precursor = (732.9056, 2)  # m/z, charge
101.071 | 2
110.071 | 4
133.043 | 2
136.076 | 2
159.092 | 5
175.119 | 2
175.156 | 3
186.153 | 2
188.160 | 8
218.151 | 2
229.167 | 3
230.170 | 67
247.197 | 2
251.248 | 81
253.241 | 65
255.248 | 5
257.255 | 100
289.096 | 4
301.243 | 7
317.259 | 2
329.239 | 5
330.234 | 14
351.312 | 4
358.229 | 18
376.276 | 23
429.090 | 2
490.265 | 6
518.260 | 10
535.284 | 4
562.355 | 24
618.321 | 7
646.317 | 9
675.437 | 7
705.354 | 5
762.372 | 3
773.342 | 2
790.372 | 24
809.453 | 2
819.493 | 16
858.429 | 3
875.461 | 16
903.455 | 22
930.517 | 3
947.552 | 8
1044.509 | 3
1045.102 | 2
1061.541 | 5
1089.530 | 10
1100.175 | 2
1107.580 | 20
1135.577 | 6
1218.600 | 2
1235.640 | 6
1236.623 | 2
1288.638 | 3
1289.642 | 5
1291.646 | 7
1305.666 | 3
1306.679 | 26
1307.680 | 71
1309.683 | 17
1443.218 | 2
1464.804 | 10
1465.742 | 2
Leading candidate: [+229.1629]-QC[+57.0215]QSGLWK[+229.1629] (99%)
Mods: a TMT 6/10/11-plex tag on the N-terminus, carbamidomethylation on C2 and a TMT 6/10/11-plex tag on K8
Mass error: +0.4 ppm
Bonds covered: 6 of 7
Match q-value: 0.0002
Protein match: Fibronectin type-III domain-containing protein (MGAL_10B021011, A0A8B6GZ64)
Protein positions: 198-205
Measured neutral mass: 1463.797 Da
Order taken from the database: S4-G5
Explained peaks: [(101.071, "immonium Q"), (133.043, "immonium C(cam)"), (159.092, "immonium W"), (230.170, "tag ion"), (330.234, "a1"), (358.229, "b1"), (376.276, "y1"), (490.265, "a2"), (518.260, "b2"), (562.355, "y2"), (618.321, "a3"), (646.317, "b3"), (675.437, "y3"), (762.372, "a5"), (773.342, "b5-NH3"), (790.372, "b5"), (819.493, "y5"), (875.461, "a6"), (903.455, "b6"), (930.517, "y6-NH3"), (947.552, "y6"), (1061.541, "a7"), (1089.530, "b7"), (1107.580, "y7"), (1464.804, "precursor")]

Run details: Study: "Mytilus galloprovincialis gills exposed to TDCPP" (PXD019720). Source species: Mytilus galloprovincialis. Mediterranean mussels were exposed for 7 and 28 days to seawater (control), an acetone solvent control, or 10 µg/L of the flame retardant TDCPP, and their gill proteomes were compared. Gill protein pools from the six treatments were labelled with TMT 6-plex, with one pool per treatment in each of three multiplexed experiments. Each experiment was split into eight high-pH reversed-phase fractions. Recorded for this sample: run type: fraction series; material: gills; mixed conditions: control, solvent control (acetone) and TDCPP 10 µg/L at 7 and 28 days; extract: high pH reversed-phase peptide fraction; fraction: fraction 7. Digestion: trypsin. Instrument of acquisition: LTQ Orbitrap Elite.